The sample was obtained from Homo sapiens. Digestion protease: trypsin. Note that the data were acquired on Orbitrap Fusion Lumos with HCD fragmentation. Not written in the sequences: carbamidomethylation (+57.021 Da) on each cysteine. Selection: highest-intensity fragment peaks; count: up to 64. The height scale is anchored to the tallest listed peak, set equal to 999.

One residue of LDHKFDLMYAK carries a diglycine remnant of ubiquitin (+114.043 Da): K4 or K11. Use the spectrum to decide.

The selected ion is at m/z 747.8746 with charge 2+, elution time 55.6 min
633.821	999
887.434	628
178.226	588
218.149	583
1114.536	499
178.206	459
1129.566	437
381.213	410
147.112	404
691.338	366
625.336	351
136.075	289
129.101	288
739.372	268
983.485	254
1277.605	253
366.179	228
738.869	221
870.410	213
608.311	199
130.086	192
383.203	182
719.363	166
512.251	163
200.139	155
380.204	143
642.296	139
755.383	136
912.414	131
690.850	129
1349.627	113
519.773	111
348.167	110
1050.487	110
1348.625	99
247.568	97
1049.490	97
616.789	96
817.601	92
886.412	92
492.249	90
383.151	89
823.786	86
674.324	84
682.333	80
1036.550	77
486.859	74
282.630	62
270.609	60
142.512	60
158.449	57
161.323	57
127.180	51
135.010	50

Site = K4; peptide = LDHK(gg)FDLMYAK. The assignment to K4 agrees with y2 at 218.149, y7 at 887.434 and b8 at 1114.536, while the assignment to K11 does not.

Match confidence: 99%
Peak assignments: 129.101 is y1-H2O, 130.086 is y1-NH3, 136.075 is Y immonium, 147.112 is y1, 200.139 is y2-H2O, 218.149 is y2, 348.167 is b3-H2O, 366.179 is b3, 380.204 is internal-HK(gg), 381.213 is y3, 492.249 is b7^2, 512.251 is y4, 608.311 is b4, 625.336 is y5, 633.821 is y9^2, 642.296 is internal-DHK(gg)F, 682.333 is y10-H2O^2, 691.338 is y10^2, 738.869 is precursor-H2O^2, 739.372 is precursor-NH3^2, 755.383 is b5, 870.410 is b6, 887.434 is y7, 983.485 is b7, 1114.536 is b8, 1129.566 is y8, 1277.605 is b9, 1348.625 is b10, 1349.627 is b10 iso1